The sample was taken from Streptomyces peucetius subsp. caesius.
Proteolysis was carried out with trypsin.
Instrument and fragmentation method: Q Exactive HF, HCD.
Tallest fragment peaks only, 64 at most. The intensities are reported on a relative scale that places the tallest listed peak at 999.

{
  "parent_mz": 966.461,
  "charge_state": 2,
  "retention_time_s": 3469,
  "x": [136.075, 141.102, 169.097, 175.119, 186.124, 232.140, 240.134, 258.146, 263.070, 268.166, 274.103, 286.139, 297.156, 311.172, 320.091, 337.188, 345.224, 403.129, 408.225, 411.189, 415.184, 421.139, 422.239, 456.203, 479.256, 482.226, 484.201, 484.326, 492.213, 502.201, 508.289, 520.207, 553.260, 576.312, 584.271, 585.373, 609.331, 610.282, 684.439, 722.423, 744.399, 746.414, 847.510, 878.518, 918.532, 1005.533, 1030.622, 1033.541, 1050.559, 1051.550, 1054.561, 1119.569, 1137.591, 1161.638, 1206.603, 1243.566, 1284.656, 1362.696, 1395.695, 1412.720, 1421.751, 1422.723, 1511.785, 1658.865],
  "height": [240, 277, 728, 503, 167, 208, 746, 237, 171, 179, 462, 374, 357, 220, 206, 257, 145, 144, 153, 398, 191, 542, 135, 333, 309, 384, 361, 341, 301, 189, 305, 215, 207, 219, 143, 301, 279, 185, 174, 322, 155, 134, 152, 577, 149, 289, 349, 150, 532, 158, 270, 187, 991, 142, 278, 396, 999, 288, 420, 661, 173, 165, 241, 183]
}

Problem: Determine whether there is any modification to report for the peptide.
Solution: Yep: oxidation on M4.

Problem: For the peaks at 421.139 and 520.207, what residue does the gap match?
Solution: The separation is 99.068, consistent with valine (V) at residue mass 99.068.

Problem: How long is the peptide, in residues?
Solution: Residue count: 18.

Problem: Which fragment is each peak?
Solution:
175.119	y1
232.140	y2
345.224	y3
508.289	y4
609.331	y5
722.423	y6
878.518	y8
1050.559	y10
1137.591	y11
1284.656	y12
1412.720	y13
1511.785	y14
274.103	b3
421.139	b4
520.207	b5
1033.541	y10-17
1119.569	y11-18
1395.695	y13-17
403.129	b4-18
502.201	b5-18
584.271	b6-64
492.213	a5
263.070	internal DM[Oxidation]
320.091	internal GDM[Oxidation]
136.075	imm. Y

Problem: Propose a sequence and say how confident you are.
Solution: TGDM[Oxidation]VQFSGDGVLTYLGR (prob. 0.99)

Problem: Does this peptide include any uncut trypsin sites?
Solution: There are none.

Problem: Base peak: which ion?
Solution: The ion y12 gives the peak at m/z 1284.656; it corresponds to the last 12 residues (FSGDGVLTYLGR), charge 1+.